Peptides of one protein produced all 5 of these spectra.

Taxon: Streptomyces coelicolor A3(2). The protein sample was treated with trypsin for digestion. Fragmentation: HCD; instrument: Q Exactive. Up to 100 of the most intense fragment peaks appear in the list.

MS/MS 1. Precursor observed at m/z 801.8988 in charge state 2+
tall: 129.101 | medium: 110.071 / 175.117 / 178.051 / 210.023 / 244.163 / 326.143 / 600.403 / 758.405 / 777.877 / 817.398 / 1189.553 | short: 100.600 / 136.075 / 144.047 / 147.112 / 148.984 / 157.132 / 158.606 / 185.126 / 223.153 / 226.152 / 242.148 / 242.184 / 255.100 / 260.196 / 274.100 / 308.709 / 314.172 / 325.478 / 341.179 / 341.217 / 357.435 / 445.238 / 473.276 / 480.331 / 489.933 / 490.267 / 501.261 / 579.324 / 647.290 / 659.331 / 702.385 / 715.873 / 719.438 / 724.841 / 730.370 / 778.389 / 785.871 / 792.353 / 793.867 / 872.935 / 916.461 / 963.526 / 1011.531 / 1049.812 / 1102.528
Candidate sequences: {"GDLKSGEVGLSDSNPK": "near certain, 99%"}
Ions assigned:
* 147.112 = y1
* 244.163 = y2
* 445.238 = y4
* 647.290 = y6
* 817.398 = y8
* 916.461 = y9
* 1102.528 = y11
* 1189.553 = y12
* 659.331 = y13^2
* 715.873 = y14^2
* 501.261 = b5
* 129.101 = y1-H2O
* 226.152 = y2-H2O
* 341.179 = y3-NH3
* 274.100 = internal-SGE

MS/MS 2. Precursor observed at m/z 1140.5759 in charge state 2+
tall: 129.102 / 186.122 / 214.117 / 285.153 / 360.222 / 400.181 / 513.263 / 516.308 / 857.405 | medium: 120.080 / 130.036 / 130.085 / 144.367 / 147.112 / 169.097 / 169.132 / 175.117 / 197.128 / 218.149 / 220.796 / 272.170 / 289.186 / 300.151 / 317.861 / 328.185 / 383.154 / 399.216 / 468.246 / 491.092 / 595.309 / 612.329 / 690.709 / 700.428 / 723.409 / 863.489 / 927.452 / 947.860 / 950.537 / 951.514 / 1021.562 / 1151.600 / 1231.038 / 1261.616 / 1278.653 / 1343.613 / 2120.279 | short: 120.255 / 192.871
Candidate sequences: {"NVADLVFNEQEASYLAGVAAAK": "near certain, 99%"}
Ions assigned:
* 147.112 = y1
* 218.149 = y2
* 289.186 = y3
* 360.222 = y4
* 516.308 = y6
* 700.428 = y8
* 863.489 = y9
* 950.537 = y10
* 1021.562 = y11
* 1278.653 = y13
* 214.117 = b2
* 285.153 = b3
* 400.181 = b4
* 513.263 = b5
* 612.329 = b6
* 129.102 = y1-H2O
* 130.085 = y1-NH3
* 1261.616 = y13-NH3
* 383.154 = b4-NH3
* 595.309 = b6-NH3
* 186.122 = a2
* 300.151 = internal-ADL
* 328.185 = internal-DLV
* 120.080 = imm F

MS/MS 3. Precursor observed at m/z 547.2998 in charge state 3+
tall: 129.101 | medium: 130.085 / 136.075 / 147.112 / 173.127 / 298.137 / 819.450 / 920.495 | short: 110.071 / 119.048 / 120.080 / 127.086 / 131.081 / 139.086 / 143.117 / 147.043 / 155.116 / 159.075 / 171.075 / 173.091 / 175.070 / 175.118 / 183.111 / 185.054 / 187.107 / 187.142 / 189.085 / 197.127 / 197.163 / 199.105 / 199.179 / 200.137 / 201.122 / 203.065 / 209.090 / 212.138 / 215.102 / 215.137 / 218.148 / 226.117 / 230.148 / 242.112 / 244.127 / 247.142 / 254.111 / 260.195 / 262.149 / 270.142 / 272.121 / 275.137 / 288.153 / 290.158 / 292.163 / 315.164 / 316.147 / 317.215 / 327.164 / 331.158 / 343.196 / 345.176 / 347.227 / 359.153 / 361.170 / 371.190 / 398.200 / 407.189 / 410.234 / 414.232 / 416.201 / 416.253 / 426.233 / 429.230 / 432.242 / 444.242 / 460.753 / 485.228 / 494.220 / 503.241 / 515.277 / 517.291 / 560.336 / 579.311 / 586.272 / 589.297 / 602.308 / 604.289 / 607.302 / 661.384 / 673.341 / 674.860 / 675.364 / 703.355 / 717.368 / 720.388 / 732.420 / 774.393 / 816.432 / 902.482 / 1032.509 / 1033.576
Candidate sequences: {"YKDSILTSATKDVAK": "near certain, 99%"}
Ions assigned:
* 147.112 = y1
* 218.148 = y2
* 317.215 = y3
* 432.242 = y4
* 560.336 = y5
* 661.384 = y6
* 732.420 = y7
* 819.450 = y8
* 920.495 = y9
* 460.753 = y9^2
* 1033.576 = y10
* 517.291 = y10^2
* 674.860 = y13^2
* 292.163 = b2
* 407.189 = b3
* 494.220 = b4
* 607.302 = b5
* 720.388 = b6
* 129.101 = y1-H2O
* 130.085 = y1-NH3
* 200.137 = y2-H2O
* 201.122 = y2-NH3
* 414.232 = y4-H2O
* 902.482 = y9-H2O
* 275.137 = b2-NH3
* 589.297 = b5-H2O
* 703.355 = b6-NH3
* 579.311 = a5
* 298.137 = internal-DSI-H2O
* 316.147 = internal-DSI
* 327.164 = internal-TKD-H2O
* 331.158 = internal-KDS
* 343.196 = internal-KDV
* 345.176 = internal-TKD
* 361.170 = internal-TSAT
* 429.230 = internal-DSIL
* 444.242 = internal-KDSI
* 136.075 = imm Y

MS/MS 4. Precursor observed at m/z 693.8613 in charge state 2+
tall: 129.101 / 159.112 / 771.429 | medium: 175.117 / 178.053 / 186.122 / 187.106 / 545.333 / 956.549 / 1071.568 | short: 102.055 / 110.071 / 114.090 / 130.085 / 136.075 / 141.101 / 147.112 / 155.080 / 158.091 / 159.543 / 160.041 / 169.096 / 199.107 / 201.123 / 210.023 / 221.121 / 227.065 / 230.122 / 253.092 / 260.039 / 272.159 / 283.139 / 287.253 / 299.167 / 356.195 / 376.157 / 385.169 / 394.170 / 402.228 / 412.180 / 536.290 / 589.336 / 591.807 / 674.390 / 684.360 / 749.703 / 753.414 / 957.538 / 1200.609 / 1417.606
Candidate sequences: {"SVEDGKPETGIVR": "near certain, 99%"}
Ions assigned:
* 175.117 = y1
* 545.333 = y5
* 771.429 = y7
* 956.549 = y9
* 1071.568 = y10
* 536.290 = y10^2
* 1200.609 = y11
* 187.106 = b2
* 158.091 = y1-NH3
* 753.414 = y7-H2O
* 591.807 = y11-H2O^2
* 169.096 = b2-H2O
* 159.112 = a2
* 186.122 = internal-GK
* 272.159 = internal-TGI
* 385.169 = internal-PETG
* 102.055 = imm E

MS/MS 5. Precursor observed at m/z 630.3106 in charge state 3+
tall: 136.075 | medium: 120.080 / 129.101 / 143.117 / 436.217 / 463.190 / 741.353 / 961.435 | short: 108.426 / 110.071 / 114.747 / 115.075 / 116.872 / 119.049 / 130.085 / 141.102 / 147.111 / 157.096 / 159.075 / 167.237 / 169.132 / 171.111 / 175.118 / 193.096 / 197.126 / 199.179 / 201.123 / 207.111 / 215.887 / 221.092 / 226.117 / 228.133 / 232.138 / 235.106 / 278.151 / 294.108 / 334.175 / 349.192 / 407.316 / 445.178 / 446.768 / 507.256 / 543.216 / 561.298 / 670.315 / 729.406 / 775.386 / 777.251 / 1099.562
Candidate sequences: {"QGYNPVVGIGYAYASAMK": "near certain, 99%"}
Ions assigned:
* 147.111 = y1
* 278.151 = y2
* 349.192 = y3
* 436.217 = y4
* 507.256 = y5
* 670.315 = y6
* 741.353 = y7
* 961.435 = y9
* 463.190 = b4
* 129.101 = y1-H2O
* 130.085 = y1-NH3
* 445.178 = b4-H2O
* 543.216 = b5-NH3
* 143.117 = internal-GI-CO
* 157.096 = internal-VG
* 159.075 = internal-AS
* 169.132 = internal-PV-CO
* 171.111 = internal-GI
* 193.096 = internal-GY-CO
* 197.126 = internal-PV
* 207.111 = internal-YA-CO
* 221.092 = internal-GY
* 228.133 = internal-GIG
* 235.106 = internal-YA
* 334.175 = internal-IGY
* 136.075 = imm Y

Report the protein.
Lipoprotein (SCO4885, Q9AK41).

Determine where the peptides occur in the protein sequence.
QGYNPVVGIGYAYASAMK (98-115), NVADLVFNEQEASYLAGVAAAK (138-159), YKDSILTSATKDVAK (270-284), SVEDGKPETGIVR (292-304), GDLKSGEVGLSDSNPK (305-320).

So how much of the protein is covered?
84 out of 348 residues (24%).